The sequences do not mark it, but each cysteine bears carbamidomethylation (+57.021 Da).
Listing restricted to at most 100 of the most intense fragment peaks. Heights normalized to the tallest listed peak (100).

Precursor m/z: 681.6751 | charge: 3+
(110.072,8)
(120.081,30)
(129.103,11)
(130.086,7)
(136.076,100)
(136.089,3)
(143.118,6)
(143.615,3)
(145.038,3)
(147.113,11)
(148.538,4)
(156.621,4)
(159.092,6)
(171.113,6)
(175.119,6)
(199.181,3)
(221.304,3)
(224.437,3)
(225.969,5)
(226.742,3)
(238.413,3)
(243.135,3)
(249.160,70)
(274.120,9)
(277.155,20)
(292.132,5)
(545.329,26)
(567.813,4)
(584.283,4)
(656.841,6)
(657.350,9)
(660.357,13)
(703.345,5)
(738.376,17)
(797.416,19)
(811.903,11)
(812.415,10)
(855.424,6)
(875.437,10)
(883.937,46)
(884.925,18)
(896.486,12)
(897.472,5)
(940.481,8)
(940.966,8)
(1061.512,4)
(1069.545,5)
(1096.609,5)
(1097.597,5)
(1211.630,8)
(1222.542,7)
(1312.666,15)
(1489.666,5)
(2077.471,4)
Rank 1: YLGSFYTDSLVHDPTSLK (very strong)
Explained intensity: 75%; Cleavages seen: 13 of 17; Stretches of unproven order: S9-L10, P14-L17
Peaks accounted for: 136.08 is immonium Y, 249.16 is a2, 883.94 is y16++, 120.08 is immonium F, 545.33 is y5, 277.16 is b2, 797.42 is y7, 738.38 is y13++, 1312.67 is y12, 660.36 is y6, 896.49 is y8, 129.10 is y1-H2O, 811.90 is y14++, 147.11 is y1, 274.12 is internal GSF-H2O, 110.07 is immonium H, 940.48 is y17++, 1211.63 is y11, 130.09 is y1-NH3, 656.84 is y12++, 143.12 is internal LG-CO, 171.11 is internal LG, 855.42 is y15++, 1096.61 is y10, 292.13 is internal GSF

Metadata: Source species: Scophthalmus maximus. Conditions of this sample: material: liver lipid droplets; time: 48 hours post-injection; treatment: PBS injection (control). Protease for the digest: trypsin. Instrument: Q Exactive HF; fragmentation: HCD.